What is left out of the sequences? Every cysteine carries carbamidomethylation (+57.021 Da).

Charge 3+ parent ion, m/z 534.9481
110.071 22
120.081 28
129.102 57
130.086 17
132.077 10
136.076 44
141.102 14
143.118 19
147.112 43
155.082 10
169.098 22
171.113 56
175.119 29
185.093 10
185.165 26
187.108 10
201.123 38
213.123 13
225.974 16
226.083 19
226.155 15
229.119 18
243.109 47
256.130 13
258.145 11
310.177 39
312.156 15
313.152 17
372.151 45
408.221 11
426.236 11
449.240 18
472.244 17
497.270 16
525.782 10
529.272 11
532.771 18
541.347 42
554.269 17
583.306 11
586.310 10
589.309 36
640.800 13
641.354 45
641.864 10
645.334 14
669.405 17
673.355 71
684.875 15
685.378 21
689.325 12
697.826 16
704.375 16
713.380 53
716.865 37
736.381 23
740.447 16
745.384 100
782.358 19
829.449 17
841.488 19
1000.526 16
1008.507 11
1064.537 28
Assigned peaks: 147.112 is y1 +K, 310.177 is y2 +Y, 782.358 is y6, 1064.537 is y9 +GPK, 532.771 is y9(2+), 589.309 is y10(2+) +L, 673.355 is y12(2+) +PA, 449.240 is y12(3+), 716.865 is y13(2+) +S, 745.384 is y14(2+) +G, 171.113 is b2 +LG, 258.145 is b3 +S, 426.236 is b5 +PA, 129.102 is y1-H2O, 130.086 is y1-NH3, 1000.526 is y9-CH4SO, 641.354 is y12-CH4SO(2+), 684.875 is y13-CH4SO(2+), 713.380 is y14-CH4SO(2+), 736.381 is y14-H2O(2+), 408.221 is b5-H2O, 143.118 is a2, 529.272 is p-NH3(3+), 256.130 is internal-SPA, 313.152 is internal-GSPA, 136.076 is imm Y, 685.378 is y13-CH4SO(2+)+i
Sequence: LGSPALGPKPPM(+15.99)MYK 0.55; LGSPALGPKPPMM(+15.99)YK 0.35
Same sequence; the site is what is uncertain.

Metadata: Organism: Scophthalmus maximus. The sample: material: liver lipid droplets; time: 48 hours post-injection; treatment: PBS injection (control). The sample was digested using trypsin. For these measurements the instrument was Q Exactive HF and fragmentation was done by HCD.